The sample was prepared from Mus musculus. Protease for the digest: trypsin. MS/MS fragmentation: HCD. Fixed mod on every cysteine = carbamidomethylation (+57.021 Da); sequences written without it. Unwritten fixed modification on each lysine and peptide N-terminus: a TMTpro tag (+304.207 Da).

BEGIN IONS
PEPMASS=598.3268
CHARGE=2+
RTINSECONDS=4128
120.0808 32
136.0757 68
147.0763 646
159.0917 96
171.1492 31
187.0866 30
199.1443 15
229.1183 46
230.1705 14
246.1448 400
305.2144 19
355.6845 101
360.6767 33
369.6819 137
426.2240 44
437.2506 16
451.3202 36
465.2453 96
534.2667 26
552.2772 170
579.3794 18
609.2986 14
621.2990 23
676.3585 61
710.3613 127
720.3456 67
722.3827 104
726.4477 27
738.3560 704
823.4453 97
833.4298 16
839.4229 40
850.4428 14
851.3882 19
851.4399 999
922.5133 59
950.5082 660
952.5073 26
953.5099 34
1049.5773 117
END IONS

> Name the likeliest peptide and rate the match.
CSWLVVQ
Match confidence: confident, 99%

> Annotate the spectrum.
| m/z | ion |
|---|---|
| 147.0763 | y1 |
| 246.1448 | y2 |
| 465.2453 | b1 |
| 552.2772 | b2 |
| 738.3560 | b3 |
| 851.4399 | b4 |
| 950.5082 | b5 |
| 1049.5773 | b6 |
| 229.1183 | y2-NH3 |
| 534.2667 | b2-H2O |
| 720.3456 | b3-H2O |
| 833.4298 | b4-H2O |
| 437.2506 | a1 |
| 710.3613 | a3 |
| 823.4453 | a4 |
| 922.5133 | a5 |
| 171.1492 | int(VV-CO) |
| 199.1443 | int(VV) |
| 159.0917 | immonium W |
| 305.2144 | tag ion |

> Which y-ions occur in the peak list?
y1 and y2.